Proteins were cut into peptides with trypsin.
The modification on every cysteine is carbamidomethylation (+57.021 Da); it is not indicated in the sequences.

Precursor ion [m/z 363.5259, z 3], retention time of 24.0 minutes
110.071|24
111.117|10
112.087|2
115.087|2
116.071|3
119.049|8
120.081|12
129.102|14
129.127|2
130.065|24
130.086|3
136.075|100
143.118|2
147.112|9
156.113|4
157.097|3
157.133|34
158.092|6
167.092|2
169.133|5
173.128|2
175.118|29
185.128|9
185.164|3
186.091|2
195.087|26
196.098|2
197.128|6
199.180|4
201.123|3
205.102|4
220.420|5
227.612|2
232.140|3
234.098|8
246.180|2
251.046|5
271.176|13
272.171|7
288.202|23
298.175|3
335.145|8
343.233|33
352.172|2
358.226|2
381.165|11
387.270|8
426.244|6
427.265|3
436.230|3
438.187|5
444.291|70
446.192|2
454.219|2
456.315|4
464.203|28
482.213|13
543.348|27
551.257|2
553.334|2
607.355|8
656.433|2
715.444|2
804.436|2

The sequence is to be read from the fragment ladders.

From precursor m/z 363.5259 and charge 3+, the neutral mass comes to 1087.556 Da.

y ions: C-terminus first, starting mass water plus a proton (19.018):
y1 175.118: +156.100 = R
y2 288.202: +113.084 = L/I
y3 387.270: +99.068 = V
y4 444.291: +57.021 = G
y5 607.355: +163.064 = Y
From the last y ion to the whole peptide (MH+): 481.21 = a gap, not read here

Stepping through the b ions from the N-terminus, beginning from a proton (1.007):
b2 195.087: +194.080 = possibly G + H (order not shown)
b3 381.165: +186.078 = W
b4 482.213: +101.048 = T

Together the steps give <gap 194.080>WTYGVLR, with each open stretch written as its mass. Read L as L or I.

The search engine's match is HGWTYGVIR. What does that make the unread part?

194.080 Da is HG, whose residues add up to 194.080.
Peptide mass: 1087.556 Da (calculated).

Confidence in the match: 0.99
What each peak is: 136.075 -> immonium Y | 444.291 -> y4 | 175.118 -> y1 | 464.203 -> b4-H2O | 195.087 -> b2 | 110.071 -> immonium H | 288.202 -> y2 | 129.102 -> GV-CO internal | 482.213 -> b4 | 271.176 -> y2-NH3 | 381.165 -> b3 | 387.270 -> y3 | 607.355 -> y5 | 158.092 -> y1-NH3 | 157.097 -> GV internal | 427.265 -> y4-NH3 | 167.092 -> a2 | 112.087 -> immonium R-NH3 | 454.219 -> a4